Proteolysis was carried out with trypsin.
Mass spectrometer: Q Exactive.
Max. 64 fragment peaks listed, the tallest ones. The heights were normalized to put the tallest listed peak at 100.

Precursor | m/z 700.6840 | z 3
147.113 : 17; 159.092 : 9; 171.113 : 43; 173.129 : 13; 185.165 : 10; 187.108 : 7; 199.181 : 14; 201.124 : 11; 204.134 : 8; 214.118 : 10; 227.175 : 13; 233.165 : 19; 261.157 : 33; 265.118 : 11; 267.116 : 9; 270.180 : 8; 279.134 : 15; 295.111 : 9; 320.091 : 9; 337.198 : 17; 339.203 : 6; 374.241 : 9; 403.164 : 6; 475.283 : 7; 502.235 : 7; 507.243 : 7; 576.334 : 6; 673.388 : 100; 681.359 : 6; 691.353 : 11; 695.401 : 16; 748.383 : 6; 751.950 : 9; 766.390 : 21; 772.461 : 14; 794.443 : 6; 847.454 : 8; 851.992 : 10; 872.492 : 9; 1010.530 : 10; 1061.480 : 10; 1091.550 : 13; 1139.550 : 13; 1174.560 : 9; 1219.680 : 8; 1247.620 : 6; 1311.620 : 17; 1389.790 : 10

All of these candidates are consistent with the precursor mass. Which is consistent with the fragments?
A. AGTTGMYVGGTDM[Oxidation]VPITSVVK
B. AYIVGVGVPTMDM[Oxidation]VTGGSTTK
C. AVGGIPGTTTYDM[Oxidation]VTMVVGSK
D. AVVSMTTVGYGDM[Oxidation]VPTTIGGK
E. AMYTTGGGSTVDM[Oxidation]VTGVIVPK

Answer: D

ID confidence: very strong, 98%
Peaks accounted for: 147.113 is y1 | 171.113 is b2 | 173.129 is int TV-CO | 187.108 is y2-NH3 | 201.124 is int TV | 204.134 is y2 | 261.157 is y3 | 270.180 is b3 | 320.091 is int GDM[Oxidation] | 337.198 is y7++ | 339.203 is b4-H2O | 374.241 is y4 | 475.283 is y5 | 576.334 is y6 | 673.388 is y7 | 772.461 is y8 | 1091.550 is y11 | 1247.620 is y13-CH4SO | 1311.620 is y13